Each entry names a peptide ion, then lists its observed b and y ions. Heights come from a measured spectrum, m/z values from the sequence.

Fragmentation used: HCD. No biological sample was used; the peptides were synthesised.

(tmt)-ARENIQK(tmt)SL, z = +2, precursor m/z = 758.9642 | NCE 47
{301.207, 1.000} "b1"
{457.308, 0.564} "b2"
{576.392, 0.436} "y3"
{586.351, 0.718} "b3"
{700.394, 0.487} "b4"
{704.450, 0.487} "y4"
{813.478, 0.410} "b5"
{941.537, 0.795} "b6"

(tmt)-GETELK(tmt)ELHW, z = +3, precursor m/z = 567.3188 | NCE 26
{205.097, 0.030} "y1"
{342.156, 0.160} "y2"
{416.234, 0.010} "b2"
{455.240, 0.040} "y3"
{527.816, 0.030} "y6++"
{558.837, 0.130} "b6++"
{584.283, 0.020} "y4"
{623.358, 0.510} "b7++"
{642.861, 0.010} "y8++"
{646.325, 0.060} "b4"
{679.900, 1.000} "b8++"
{748.430, 0.200} "b9++"

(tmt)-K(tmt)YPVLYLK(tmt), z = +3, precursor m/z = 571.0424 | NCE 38
{294.218, 0.510} "b1++"
{375.749, 0.960} "b2++"
{376.276, 0.560} "y1"
{424.276, 0.270} "b3++"
{473.810, 1.000} "b4++"
{481.318, 0.010} "y6++"
{489.360, 0.510} "y2"
{530.352, 0.640} "b5++"
{587.428, 0.170} "b1"
{611.884, 0.250} "b6++"
{652.423, 0.440} "y3"
{668.426, 0.060} "b7++"
{750.491, 0.090} "b2"
{765.507, 0.320} "y4"
{864.576, 0.060} "y5"
{946.613, 0.060} "b4"
{961.628, 0.180} "y6"
{1059.697, 0.050} "b5"
{1124.692, 0.050} "y7"
{1222.760, 0.020} "b6"

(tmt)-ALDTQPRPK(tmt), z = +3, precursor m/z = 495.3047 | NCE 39
{237.168, 0.070} "y2++"
{301.207, 0.080} "b1"
{363.745, 0.100} "y4++"
{376.276, 0.220} "y1"
{414.291, 0.080} "b2"
{473.328, 0.500} "y2"
{478.298, 1.000} "y6++"
{506.293, 0.080} "b7++"
{529.318, 0.680} "b3"
{592.353, 0.120} "y8++"
{630.366, 0.150} "b4"
{758.425, 0.110} "b5"

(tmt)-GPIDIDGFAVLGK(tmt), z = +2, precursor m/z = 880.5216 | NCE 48
{287.192, 0.600} "b1"
{376.276, 0.210} "y1"
{384.244, 0.130} "b2"
{433.297, 0.410} "y2"
{497.328, 0.180} "b3"
{546.381, 0.240} "y3"
{612.355, 1.000} "b4"
{645.450, 0.090} "y4"
{716.487, 0.040} "y5"
{725.440, 0.060} "b5"
{840.466, 0.250} "b6"
{863.555, 0.010} "y6"
{897.488, 0.180} "b7"
{920.577, 0.040} "y7"
{1035.604, 0.010} "y8"
{1044.556, 0.120} "b8"
{1115.593, 0.080} "b9"
{1214.662, 0.020} "b10"

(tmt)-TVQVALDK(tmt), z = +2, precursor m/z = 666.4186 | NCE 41
{331.218, 0.790} "b1"
{376.276, 1.000} "y1"
{430.286, 0.520} "b2"
{491.303, 0.290} "y2"
{558.345, 0.940} "b3"
{604.387, 0.210} "y3"
{675.424, 0.400} "y4"
{728.450, 0.360} "b5"
{774.492, 0.220} "y5"
{841.534, 0.090} "b6"
{902.551, 0.080} "y6"
{956.561, 0.180} "b7"
{1001.619, 0.080} "y7"

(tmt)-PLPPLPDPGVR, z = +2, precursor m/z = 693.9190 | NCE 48
{175.119, 0.280} "y1"
{274.187, 0.020} "y2"
{327.223, 0.050} "b1"
{331.209, 0.020} "y3"
{428.262, 1.000} "y4"
{440.307, 0.240} "b2"
{537.360, 0.010} "b3"

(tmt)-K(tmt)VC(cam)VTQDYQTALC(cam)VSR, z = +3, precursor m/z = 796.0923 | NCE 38
{175.119, 0.320} "y1"
{262.151, 0.090} "y2"
{294.218, 0.130} "b1++"
{343.752, 0.110} "b2++"
{361.219, 0.060} "y3"
{423.767, 0.580} "b3++"
{473.301, 0.220} "b4++"
{521.250, 0.140} "y4"
{523.825, 0.230} "b5++"
{587.428, 0.140} "b1"
{587.855, 0.170} "b6++"
{634.334, 0.120} "y5"
{645.368, 1.000} "b7++"
{686.497, 0.050} "b2"
{705.371, 0.200} "y6"
{721.341, 0.020} "y12++"
{726.900, 0.170} "b8++"
{790.929, 0.130} "b9++"
{806.419, 0.310} "y7"
{841.453, 0.070} "b10++"
{846.527, 0.060} "b3"
{876.971, 0.030} "b11++"
{934.477, 0.180} "y8"
{945.596, 0.050} "b4"
{1046.643, 0.030} "b5"
{1097.541, 0.270} "y9"
{1106.579, 0.030} "b15++"
{1174.702, 0.020} "b6"
{1212.568, 0.100} "y10"
{1289.729, 0.060} "b7"
{1340.626, 0.050} "y11"
{1441.674, 0.040} "y12"

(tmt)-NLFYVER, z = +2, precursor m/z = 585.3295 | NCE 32
{175.119, 1.000} "y1"
{304.162, 0.040} "y2"
{344.213, 0.210} "b1"
{403.230, 0.040} "y3"
{457.297, 0.240} "b2"
{566.293, 0.070} "y4"
{604.366, 0.520} "b3"
{713.362, 0.180} "y5"
{767.429, 0.650} "b4"
{826.446, 0.180} "y6"
{866.497, 0.410} "b5"
{995.540, 0.450} "b6"

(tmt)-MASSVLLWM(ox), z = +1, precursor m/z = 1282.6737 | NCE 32
{352.133, 0.040} "y2"
{361.211, 0.070} "b1"
{432.248, 0.080} "b2"
{519.280, 0.090} "b3"
{606.312, 0.300} "b4"
{705.380, 0.610} "b5"
{818.464, 1.000} "b6"
{931.548, 0.720} "b7"
{1117.628, 0.130} "b8"

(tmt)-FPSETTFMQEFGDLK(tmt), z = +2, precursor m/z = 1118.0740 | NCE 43
{376.276, 0.680} "y1"
{377.239, 0.940} "b1"
{474.291, 0.050} "b2"
{489.360, 1.000} "y2"
{561.323, 0.100} "b3"
{604.387, 0.110} "y3"
{661.408, 0.230} "y4"
{690.366, 0.220} "b4"
{773.395, 0.040} "y11++"
{791.414, 0.120} "b5"
{808.477, 0.170} "y5"
{892.461, 0.140} "b6"
{937.519, 0.070} "y6"
{1039.530, 0.090} "b7"
{1065.578, 0.040} "y7"
{1170.570, 0.030} "b8"
{1196.618, 0.040} "y8"
{1298.629, 0.020} "b9"
{1343.687, 0.020} "y9"
{1427.671, 0.010} "b10"

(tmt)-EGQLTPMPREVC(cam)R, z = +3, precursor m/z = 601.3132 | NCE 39
{175.119, 0.470} "y1"
{335.150, 0.050} "y2"
{359.213, 0.150} "b1"
{408.711, 0.110} "y6++"
{416.234, 0.140} "b2"
{434.218, 0.170} "y3"
{522.758, 0.150} "y8++"
{544.293, 1.000} "b3"
{563.261, 0.100} "y4"
{573.281, 0.060} "y9++"
{620.339, 0.050} "b9++"
{629.823, 0.070} "y10++"
{657.377, 0.450} "b4"
{684.861, 0.060} "b10++"
{693.853, 0.020} "y11++"
{722.363, 0.260} "y12++"
{734.395, 0.020} "b11++"
{758.425, 0.290} "b5"
{814.410, 0.100} "b12++"
{816.414, 0.050} "y6"
{986.518, 0.040} "b7"
{1044.508, 0.050} "y8"

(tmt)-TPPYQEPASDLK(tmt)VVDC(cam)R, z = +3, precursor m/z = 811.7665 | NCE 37
{175.119, 0.070} "y1"
{331.218, 0.480} "b1"
{335.150, 1.000} "y2"
{428.271, 0.030} "b2"
{450.177, 0.030} "y3"
{503.289, 0.010} "y6++"
{549.245, 0.020} "y4"
{559.831, 0.210} "y7++"
{648.313, 0.040} "y5"
{660.861, 0.020} "y9++"
{688.387, 0.090} "b4"
{696.379, 0.020} "y10++"
{744.906, 0.210} "y11++"
{809.427, 0.040} "y12++"
{816.445, 0.040} "b5"
{873.456, 0.030} "y13++"
{893.493, 0.030} "b12++"
{943.027, 0.010} "b13++"
{945.488, 0.070} "b6"
{954.988, 0.040} "y14++"
{1003.514, 0.080} "y15++"
{1005.571, 0.010} "y6"
{1050.075, 0.060} "b15++"
{1052.041, 0.190} "y16++"
{1118.655, 0.040} "y7"
{1315.637, 0.020} "b10"
{1488.804, 0.040} "y11"